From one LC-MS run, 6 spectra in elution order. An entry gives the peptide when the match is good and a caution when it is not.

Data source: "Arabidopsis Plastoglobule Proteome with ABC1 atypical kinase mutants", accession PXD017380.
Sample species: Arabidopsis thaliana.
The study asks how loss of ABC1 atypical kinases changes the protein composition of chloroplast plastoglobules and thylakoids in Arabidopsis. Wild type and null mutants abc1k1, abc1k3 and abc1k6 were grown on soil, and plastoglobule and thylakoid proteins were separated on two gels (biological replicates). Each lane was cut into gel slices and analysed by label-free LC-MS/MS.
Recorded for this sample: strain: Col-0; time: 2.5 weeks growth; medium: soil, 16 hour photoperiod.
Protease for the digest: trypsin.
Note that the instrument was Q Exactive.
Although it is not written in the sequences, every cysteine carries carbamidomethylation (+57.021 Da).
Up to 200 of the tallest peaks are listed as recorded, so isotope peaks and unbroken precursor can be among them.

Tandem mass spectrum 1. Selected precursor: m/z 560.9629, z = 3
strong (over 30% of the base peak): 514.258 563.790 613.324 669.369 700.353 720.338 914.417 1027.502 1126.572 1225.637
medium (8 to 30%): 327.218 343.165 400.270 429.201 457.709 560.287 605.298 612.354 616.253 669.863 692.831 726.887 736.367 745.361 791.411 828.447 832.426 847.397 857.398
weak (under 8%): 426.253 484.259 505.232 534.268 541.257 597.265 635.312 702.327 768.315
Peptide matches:
1) VENIVVIGHS[Formyl]ACGGIK [0.85]
Residues the ladder does not order: S10-A11, C12-K16
Explained peaks: 914.417: y(9), 1027.502: y(10), 1126.572: y(11), 1225.637: y(12), 514.258: y(10)^2, 563.790: y(11)^2, 613.324: y(12)^2, 720.338: y(7), 857.398: y(8), 457.709: y(9)^2, 726.887: y(14)^2, 429.201: y(8)^2, 343.165: b(3), 791.411: y(15)^2, 702.327: y(7)-H2O, 534.268: y(5)

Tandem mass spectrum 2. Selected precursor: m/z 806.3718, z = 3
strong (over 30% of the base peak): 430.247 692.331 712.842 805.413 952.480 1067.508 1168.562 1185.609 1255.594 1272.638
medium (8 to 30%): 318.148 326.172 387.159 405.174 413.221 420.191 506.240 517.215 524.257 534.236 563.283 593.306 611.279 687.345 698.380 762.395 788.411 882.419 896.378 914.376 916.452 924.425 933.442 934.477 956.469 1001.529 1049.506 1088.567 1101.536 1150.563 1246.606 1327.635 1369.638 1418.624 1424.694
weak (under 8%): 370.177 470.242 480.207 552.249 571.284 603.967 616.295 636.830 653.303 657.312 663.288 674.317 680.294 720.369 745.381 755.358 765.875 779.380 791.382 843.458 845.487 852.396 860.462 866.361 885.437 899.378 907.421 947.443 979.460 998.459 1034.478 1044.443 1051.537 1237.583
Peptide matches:
1) GLM[Oxidation]SFPLDGNNSTDFIEDW[Oxidation]VK [0.70]
Explained peaks: 1067.508: y(8), 1255.594: y(10), 1168.562: y(9), 952.480: y(7), 692.331: y(5), 430.247: y(3)-H2O, 933.442: y(16)^2, 563.283: y(4), 534.236: b(5)-H2O, 924.425: y(16)-H2O^2, 1369.638: y(11), 524.257: a(5), 611.279: internal PLDGNN, 1049.506: y(8)-H2O, 326.172: internal PLD, 318.148: b(3), 762.395: b(7), 934.477: y(7)-H2O, 1150.563: y(9)-H2O, 405.174: b(4), 552.249: b(5), 1237.583: y(10)-H2O, 674.317: y(5)-H2O, 998.459: y(17)-NH3^2

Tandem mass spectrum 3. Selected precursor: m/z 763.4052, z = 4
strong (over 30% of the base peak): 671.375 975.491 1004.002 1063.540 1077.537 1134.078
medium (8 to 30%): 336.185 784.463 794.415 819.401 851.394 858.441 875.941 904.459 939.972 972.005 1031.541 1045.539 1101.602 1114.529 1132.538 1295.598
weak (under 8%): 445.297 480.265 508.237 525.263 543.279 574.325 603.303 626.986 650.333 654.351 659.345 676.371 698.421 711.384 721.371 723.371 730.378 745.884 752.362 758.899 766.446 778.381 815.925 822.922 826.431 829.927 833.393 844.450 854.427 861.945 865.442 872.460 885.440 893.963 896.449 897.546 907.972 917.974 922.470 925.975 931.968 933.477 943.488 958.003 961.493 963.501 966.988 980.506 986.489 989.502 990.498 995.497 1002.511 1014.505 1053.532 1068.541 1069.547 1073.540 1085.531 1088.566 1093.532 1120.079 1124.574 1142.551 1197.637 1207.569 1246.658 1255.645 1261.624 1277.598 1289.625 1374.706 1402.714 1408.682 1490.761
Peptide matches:
1) YQAFELIHARW[Trp->Kynurenin]AM[Oxidation]LGAAGFIIPEALNK [0.85]
Residues the ladder does not order: Y1-L6, R10-A12, E23-K27
Explained peaks: 1004.002: b(18)^2, 671.375: y(6), 1077.537: b(19)^2, 1134.078: b(20)^2, 975.491: b(17)^2, 939.972: b(16)^2, 784.463: y(7), 904.459: b(15)^2, 336.185: y(6)^2, 819.401: b(13)^2, 875.941: b(14)^2, 897.546: y(8), 758.899: precursor-H2O^4, 1002.511: b(8), 574.325: y(5), 654.351: y(6)-NH3, 995.497: b(18)-NH3^2, 1490.761: b(12), 1402.714: b(11)-NH3, 752.362: b(6), 1073.540: b(9), 745.884: b(12)^2, 865.442: b(7), 626.986: b(16)^3, 1068.541: b(19)-H2O^2, 826.431: b(22)^3, 603.303: b(15)^3, 966.988: b(17)-NH3^2, 766.446: y(7)-H2O

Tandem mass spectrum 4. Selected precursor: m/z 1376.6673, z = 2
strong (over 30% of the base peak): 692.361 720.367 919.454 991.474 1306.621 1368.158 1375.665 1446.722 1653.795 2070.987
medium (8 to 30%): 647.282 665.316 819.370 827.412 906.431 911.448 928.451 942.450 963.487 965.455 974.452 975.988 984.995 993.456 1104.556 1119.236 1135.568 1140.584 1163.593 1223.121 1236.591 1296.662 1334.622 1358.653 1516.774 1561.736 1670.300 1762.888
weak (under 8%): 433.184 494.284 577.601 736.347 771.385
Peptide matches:
1) GPLNNWATHLSDPLHTTIIDTFS[Formyl]SS [0.10]
2) GPLNNWATHLSDPLHTTIIDTFSS[Formyl]S [0.10]
3) GPLNNWATHLSDPLHTTIIDTFSSS[Formyl] [0.10]
The fragments leave the site open.
Explained peaks, taking the likeliest candidate: 1306.621: b(12), 1446.722: y(13), 2070.987: y(19), 1368.158: precursor-NH3^2, 991.474: b(9), 919.454: b(17)-H2O^2, 1653.795: b(15), 1561.736: y(14), 1516.774: b(14), 1104.556: b(10), 1223.121: b(22)^2, 1140.584: b(21)-H2O^2, 1236.591: y(11), 928.451: b(17)^2, 665.316: b(6)-NH3, 984.995: b(18)^2, 975.988: b(18)-H2O^2, 974.452: b(9)-NH3, 827.412: b(15)^2, 736.347: b(7)-NH3

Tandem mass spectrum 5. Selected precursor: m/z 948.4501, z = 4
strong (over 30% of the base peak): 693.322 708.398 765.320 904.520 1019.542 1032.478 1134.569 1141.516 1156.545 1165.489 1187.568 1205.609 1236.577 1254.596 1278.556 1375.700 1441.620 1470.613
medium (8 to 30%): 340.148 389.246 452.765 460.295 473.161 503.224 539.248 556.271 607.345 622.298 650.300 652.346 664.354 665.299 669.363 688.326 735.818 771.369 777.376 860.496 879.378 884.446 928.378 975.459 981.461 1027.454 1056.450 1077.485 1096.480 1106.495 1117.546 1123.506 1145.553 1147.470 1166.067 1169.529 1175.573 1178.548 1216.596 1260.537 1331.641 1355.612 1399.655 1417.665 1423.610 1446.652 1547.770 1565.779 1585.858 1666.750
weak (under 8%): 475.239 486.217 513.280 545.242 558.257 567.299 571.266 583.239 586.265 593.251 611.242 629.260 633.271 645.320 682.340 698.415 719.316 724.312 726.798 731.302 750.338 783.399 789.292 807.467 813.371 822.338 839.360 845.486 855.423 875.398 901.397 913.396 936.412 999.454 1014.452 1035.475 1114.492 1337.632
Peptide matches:
1) INGLDGVGEGNDLYPGGQYFDPLGLADDPVTFAELK with an aluminium ion in place of three protons (+23.958 Da) (unlocalised) [0.40]
Explained peaks: 904.520: y(8), 1134.569: y(10), 1205.609: y(11), 1165.489: b(12), 708.398: y(6), 1375.700: y(13), 693.322: b(7), 1019.542: y(9), 1278.556: b(13), 1441.620: b(14), 1423.610: b(14)-H2O, 607.345: y(5), 650.300: internal PGGQYF, 1147.470: b(12)-H2O, 1585.858: y(15), 503.224: internal PGGQY, 1260.537: b(13)-H2O, 452.765: y(8)^2, 1117.546: y(10)-NH3, 879.378: b(9), 1175.573: y(22)^2, 389.246: y(3), 807.467: y(7), 750.338: b(8), 936.412: b(10)

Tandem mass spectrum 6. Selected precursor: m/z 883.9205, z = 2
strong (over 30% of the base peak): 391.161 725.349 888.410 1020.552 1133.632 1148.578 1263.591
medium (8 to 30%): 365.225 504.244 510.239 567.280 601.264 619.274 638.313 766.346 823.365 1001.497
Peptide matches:
1) [Formyl]-GTGFLDFLYSASDAFK [0.80]
2) GT[Formyl]GFLDFLYSASDAFK [0.05]
The fragments leave the site open.
Explained peaks, taking the likeliest candidate: 1263.591: y(11), 391.161: b(4), 888.410: y(8), 725.349: y(7), 1148.578: y(10), 619.274: b(6), 1001.497: y(9), 601.264: b(6)-H2O, 504.244: b(5), 638.313: y(6), 365.225: y(3), 567.280: y(5), 766.346: b(7)